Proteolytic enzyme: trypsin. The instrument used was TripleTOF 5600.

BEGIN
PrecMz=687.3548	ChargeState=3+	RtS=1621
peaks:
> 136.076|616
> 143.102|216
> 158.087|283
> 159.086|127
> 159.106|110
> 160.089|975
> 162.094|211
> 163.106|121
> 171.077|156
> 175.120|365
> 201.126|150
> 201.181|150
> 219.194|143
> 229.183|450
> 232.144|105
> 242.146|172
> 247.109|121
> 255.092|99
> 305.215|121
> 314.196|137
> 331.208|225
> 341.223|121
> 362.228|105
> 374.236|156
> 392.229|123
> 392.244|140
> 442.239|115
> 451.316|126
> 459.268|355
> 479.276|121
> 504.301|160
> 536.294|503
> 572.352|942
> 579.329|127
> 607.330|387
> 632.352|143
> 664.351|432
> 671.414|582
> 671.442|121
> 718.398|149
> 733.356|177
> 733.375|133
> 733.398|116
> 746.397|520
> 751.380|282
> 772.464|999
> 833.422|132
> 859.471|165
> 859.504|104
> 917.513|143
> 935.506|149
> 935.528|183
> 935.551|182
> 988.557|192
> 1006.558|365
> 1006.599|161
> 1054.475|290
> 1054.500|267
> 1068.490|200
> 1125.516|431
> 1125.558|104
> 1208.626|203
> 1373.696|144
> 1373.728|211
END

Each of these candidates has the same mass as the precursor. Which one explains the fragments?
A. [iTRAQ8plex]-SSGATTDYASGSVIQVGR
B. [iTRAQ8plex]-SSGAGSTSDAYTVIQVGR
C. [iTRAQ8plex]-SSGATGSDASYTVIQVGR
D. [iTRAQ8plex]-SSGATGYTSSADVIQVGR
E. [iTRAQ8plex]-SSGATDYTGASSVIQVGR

[iTRAQ8plex]-SSGAGSTSDAYTVIQVGR (B). Matched b and y ion counts: 10 for A, 18 for B, 14 for C, 10 for D and 10 for E.

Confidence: 99%
Peaks accounted for: 136.076 immonium Y, 175.120 y1, 232.144 y2, 331.208 y3, 392.244 b1, 442.239 y4-NH3, 459.268 y4, 479.276 b2, 536.294 b3, 572.352 y5, 607.330 b4, 664.351 b5, 671.414 y6, 733.375 b6-H2O, 751.380 b6, 772.464 y7, 917.513 y8-H2O, 935.528 y8, 988.557 y9-H2O, 1006.558 y9, 1054.500 b9, 1125.516 b10, 1208.626 y11